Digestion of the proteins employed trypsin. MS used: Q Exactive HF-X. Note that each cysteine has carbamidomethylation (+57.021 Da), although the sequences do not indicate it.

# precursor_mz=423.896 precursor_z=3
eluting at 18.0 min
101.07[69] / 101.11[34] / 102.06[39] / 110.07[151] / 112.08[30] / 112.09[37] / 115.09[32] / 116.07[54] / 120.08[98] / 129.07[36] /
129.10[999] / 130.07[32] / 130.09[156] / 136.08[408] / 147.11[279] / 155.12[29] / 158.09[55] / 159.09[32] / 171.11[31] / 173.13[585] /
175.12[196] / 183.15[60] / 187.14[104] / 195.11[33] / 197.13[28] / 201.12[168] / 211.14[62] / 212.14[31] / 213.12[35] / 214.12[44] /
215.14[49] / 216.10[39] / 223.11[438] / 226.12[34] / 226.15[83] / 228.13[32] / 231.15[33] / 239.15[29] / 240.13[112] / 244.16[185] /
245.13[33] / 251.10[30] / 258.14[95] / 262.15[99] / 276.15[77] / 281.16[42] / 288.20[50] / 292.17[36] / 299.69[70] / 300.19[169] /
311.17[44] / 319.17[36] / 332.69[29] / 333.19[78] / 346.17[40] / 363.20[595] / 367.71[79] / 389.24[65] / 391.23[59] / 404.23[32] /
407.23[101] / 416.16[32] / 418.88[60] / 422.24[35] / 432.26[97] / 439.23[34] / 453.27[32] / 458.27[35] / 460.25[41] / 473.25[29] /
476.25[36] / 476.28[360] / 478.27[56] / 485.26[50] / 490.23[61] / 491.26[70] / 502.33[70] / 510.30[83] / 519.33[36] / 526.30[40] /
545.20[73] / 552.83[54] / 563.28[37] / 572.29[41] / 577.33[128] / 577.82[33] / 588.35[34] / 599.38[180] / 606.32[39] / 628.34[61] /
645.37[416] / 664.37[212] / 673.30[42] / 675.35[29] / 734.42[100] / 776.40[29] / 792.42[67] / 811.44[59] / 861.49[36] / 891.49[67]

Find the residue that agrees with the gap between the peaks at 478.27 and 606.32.
The interval measures 128.05 and matches glutamine (Q), residue mass 128.06.

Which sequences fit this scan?
SYKVQSTITSR (99%)

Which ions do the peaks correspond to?
101.07 (imm(Q)), 101.11 (imm(K)), 112.09 (imm(R-NH3)), 136.08 (imm(Y)), 158.09 (y1-NH3), 175.12 (y1), 223.11 (a2), 245.13 (y2-NH3), 251.10 (b2), 262.15 (y2), 346.17 (y3-NH3), 363.20 (y3), 391.23 (internal YKV), 458.27 (y4-H2O), 460.25 (b4-H2O), 476.28 (y4), 478.27 (b4), 510.30 (y9^2+), 577.33 (y5), 606.32 (b5), 675.35 (b6-H2O), 776.40 (b7-H2O), 792.42 (y7), 891.49 (y8)

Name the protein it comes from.
Inter-alpha-trypsin inhibitor heavy chain H2 (ITIH2, P19823, Homo sapiens), residues 74 to 84.